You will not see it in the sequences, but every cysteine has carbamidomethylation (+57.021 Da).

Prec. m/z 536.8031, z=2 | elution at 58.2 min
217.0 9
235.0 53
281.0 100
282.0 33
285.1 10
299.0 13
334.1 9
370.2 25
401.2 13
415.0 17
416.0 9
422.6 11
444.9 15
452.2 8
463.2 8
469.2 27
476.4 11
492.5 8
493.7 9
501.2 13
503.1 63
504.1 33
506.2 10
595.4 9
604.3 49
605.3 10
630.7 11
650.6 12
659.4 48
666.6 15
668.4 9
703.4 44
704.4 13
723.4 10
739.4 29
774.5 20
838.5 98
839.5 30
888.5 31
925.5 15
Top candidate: ALNAVKAAVSE, 0.99
Modified residues: none | Monoisotopic mass: 1071.5924 Da | Intensity explained: 51% | Protein: Heat shock protein 60, mitochondrial (hsp60, Q09864) | Protein positions: 431-441 | Organism: Schizosaccharomyces pombe | Precursor neutral mass: 1071.592 Da | Peptide ends: one end was not made by the enzyme | Residues whose order the peaks leave open: A1-L2, K6-A7
Matched peaks:
m/z 235.0: y2
m/z 334.1: y3
m/z 370.2: b4
m/z 444.9: y9 2+
m/z 452.2: b5-NH3
m/z 469.2: b5
m/z 604.3: y6
m/z 605.3: y6 isotope
m/z 668.4: b7
m/z 703.4: y7
m/z 704.4: y7 isotope
m/z 739.4: b8
m/z 774.5: y8
m/z 838.5: b9
m/z 839.5: b9 isotope
m/z 888.5: y9
m/z 925.5: b10

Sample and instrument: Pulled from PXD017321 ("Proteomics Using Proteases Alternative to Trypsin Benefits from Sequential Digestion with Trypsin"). Sample organism: Schizosaccharomyces pombe OY26. Acquired on LTQ Orbitrap Elite with CID. Fragment tolerance: 0.5 m/z.